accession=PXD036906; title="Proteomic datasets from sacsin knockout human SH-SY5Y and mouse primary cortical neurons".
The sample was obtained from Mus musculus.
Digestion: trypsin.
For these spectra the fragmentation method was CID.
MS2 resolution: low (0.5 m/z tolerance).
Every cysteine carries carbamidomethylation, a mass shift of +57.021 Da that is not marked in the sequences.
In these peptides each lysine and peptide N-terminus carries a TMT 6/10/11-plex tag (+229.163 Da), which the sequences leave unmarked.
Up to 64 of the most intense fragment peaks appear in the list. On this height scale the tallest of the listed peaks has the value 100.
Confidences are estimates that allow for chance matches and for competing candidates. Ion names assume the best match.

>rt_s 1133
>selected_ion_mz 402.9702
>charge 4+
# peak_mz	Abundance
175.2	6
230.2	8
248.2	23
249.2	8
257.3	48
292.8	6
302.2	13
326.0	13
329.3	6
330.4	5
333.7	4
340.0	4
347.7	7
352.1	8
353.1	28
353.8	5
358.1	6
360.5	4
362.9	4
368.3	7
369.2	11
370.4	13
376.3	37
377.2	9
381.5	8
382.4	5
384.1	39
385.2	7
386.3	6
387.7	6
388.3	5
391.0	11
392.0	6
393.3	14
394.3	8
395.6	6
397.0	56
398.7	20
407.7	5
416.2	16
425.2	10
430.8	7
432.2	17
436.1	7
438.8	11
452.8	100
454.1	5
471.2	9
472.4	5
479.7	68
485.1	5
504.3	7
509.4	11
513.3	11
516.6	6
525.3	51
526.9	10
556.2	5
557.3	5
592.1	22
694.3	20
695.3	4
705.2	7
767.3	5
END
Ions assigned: b6++ (452.8), b5++ (384.1), y5++ (353.1), y4 (592.1), p-H2O++++ (398.7), y3 (432.2), b7++ (509.4), y8++ (526.9), b2-H2O (425.2), y5 (705.2), y1 (175.2), b3 (557.3)
Sequences that fit: {"RGNPLHLCQER": 0.98}
Modifications: only the fixed ones
Calculated monoisotopic mass: 1607.8517 Da
Error: -0.0 ppm
Matched intensity: 30%
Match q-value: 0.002
Protein: E3 ubiquitin-protein ligase UBR2 (Ubr2, Q6WKZ8)
Protein positions: 1710-1720
Organism: Mus musculus